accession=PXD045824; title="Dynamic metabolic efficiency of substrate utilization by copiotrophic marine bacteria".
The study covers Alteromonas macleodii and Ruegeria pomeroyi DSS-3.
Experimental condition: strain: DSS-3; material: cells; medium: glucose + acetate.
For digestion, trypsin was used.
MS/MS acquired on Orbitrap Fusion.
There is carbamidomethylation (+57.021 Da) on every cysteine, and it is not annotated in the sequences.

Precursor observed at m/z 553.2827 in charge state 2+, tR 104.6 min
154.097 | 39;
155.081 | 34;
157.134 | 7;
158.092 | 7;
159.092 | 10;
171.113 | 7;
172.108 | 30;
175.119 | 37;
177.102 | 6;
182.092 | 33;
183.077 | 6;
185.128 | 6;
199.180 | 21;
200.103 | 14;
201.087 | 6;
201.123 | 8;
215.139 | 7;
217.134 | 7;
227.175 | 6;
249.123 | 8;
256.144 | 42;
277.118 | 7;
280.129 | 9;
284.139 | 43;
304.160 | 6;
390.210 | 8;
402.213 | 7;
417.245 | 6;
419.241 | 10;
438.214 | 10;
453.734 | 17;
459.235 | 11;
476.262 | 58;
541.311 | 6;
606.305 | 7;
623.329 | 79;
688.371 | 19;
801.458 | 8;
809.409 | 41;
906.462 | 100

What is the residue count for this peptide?
9 amino acid residues.

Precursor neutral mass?
1104.551 Da, i.e. (m/z − 1.00728) × 2.

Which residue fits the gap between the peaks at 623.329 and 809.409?
The interval measures 186.080 and matches tryptophan (W), residue mass 186.079.

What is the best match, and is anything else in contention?
QAPWFGPFR, high, 99%

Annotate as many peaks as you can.
906.462 y7
623.329 y5
476.262 y4
284.139 internal PW
256.144 internal PW-28
809.409 y6
175.119 y1
155.081 internal GP
182.092 b2-18
172.108 a2
453.734 y7^2
200.103 b2
459.235 y4-17
159.092 imm(W)
419.241 y3
280.129 b3-17
158.092 y1-17
402.213 y3-17
606.305 y5-17
183.077 b2-17

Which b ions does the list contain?
b2.

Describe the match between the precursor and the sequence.
The calculated m/z is 553.2825, so the error is +0.3 ppm.

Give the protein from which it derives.
Membrane protein insertase YidC (yidC, Q5LW11, Ruegeria pomeroyi), residues 475 to 483.